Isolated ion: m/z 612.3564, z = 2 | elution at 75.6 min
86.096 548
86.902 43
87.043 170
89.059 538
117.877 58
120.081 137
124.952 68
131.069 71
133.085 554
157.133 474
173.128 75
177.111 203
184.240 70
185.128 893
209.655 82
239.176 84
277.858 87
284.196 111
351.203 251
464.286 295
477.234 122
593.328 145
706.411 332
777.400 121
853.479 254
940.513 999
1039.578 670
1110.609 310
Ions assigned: 86.10 L/I immonium, 120.08 F immonium, 157.13 a2, 185.13 b2, 284.20 b3, 351.20 y3, 464.29 y4, 477.23 SFLE internal, 593.33 y5, 706.41 y6, 853.48 y7, 940.51 y8, 1039.58 y9, 1110.61 y10
Peptide call: IAVSFLELGFK 0.99
Modified residues: none; Formula: C60H94N12O15; Theoretical neutral mass: 1222.6962 Da; Intensity explained: 71%; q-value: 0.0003; Precursor neutral mass: 1222.698 Da

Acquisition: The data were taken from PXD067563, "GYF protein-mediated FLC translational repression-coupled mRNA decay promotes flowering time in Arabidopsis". The sample derives from Arabidopsis thaliana. The sample: material: seedlings; time: 1 week old; genotype: gyf-1 complemented with pGYF1-GYF1-GFP; treatment: GFP-Trap pull-down; extract: GFP-Trap immunoprecipitate, on-bead digest. For digestion, trypsin was used. Spectra from Orbitrap Eclipse, fragmentation method HCD.